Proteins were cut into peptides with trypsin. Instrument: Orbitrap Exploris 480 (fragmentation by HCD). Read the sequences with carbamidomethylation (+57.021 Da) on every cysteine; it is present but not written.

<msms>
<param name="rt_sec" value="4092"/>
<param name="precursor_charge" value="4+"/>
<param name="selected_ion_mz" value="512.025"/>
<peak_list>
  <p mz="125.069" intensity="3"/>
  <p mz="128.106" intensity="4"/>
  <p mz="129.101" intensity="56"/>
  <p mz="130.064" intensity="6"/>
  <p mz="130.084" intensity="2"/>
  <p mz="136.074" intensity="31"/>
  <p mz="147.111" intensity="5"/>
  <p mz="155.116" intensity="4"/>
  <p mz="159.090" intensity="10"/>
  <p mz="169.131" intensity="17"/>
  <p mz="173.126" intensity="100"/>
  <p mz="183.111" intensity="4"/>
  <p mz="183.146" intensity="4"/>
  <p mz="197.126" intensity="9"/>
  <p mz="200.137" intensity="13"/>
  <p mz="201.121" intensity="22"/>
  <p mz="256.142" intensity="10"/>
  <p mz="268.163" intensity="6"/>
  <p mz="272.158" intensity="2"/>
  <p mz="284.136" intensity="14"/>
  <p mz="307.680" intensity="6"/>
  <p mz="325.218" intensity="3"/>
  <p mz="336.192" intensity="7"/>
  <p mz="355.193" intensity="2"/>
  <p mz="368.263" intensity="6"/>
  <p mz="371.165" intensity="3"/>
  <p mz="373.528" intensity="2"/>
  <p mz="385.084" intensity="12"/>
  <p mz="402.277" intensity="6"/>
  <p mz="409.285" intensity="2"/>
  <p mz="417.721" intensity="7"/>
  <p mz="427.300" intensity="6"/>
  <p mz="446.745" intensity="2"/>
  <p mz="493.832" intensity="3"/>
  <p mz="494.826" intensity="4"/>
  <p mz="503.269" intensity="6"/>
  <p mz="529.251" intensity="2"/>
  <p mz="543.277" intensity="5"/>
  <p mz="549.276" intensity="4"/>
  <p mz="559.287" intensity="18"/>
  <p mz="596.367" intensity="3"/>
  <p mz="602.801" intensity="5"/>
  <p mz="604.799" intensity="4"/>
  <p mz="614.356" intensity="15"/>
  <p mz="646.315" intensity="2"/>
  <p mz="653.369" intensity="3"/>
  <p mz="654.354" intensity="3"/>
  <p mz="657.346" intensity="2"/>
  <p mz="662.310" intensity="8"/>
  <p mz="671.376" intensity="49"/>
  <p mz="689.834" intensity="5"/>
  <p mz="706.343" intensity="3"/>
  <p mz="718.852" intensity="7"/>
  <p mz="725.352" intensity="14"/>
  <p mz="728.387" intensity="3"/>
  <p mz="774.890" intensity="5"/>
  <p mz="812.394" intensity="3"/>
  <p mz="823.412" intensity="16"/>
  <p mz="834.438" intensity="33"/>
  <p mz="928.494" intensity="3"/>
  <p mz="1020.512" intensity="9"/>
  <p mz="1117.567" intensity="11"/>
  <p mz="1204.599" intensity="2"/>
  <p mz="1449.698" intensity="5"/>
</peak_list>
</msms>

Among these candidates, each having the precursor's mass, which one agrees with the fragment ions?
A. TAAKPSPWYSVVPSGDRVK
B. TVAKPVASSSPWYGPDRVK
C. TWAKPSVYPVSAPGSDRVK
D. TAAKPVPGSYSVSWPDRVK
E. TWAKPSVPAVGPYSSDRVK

Answer: B
Number of matched b and y ions: 3 for A, 24 for B, 2 for C, 4 for D and 2 for E.

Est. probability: 0.99
Matched peaks: 129.101 y1-H2O, 130.084 y1-NH3, 136.074 Imm-Y, 147.111 y1, 159.090 Imm-W, 169.131 internal PV-CO, 173.126 a2, 183.111 b2-H2O, 197.126 internal PV, 200.137 internal AK, 201.121 b2, 256.142 internal PW-CO, 268.163 internal PVA, 272.158 b3, 284.136 internal PW, 307.680 y5^2, 325.218 internal KPV, 336.192 y6^2, 355.193 internal PVAS, 371.165 internal SPW, 402.277 y3, 417.721 y7^2, 549.276 y15^3, 559.287 y9^2, 596.367 b6, 602.801 y10^2, 614.356 y5, 646.315 y11^2, 653.369 y6-H2O, 654.354 y6-NH3, 671.376 y6, 689.834 y12^2, 725.352 y13^2, 774.890 y14^2, 823.412 y15^2, 834.438 y7, 928.494 b10, 1020.512 y8, 1117.567 y9, 1204.599 y10, 1449.698 y13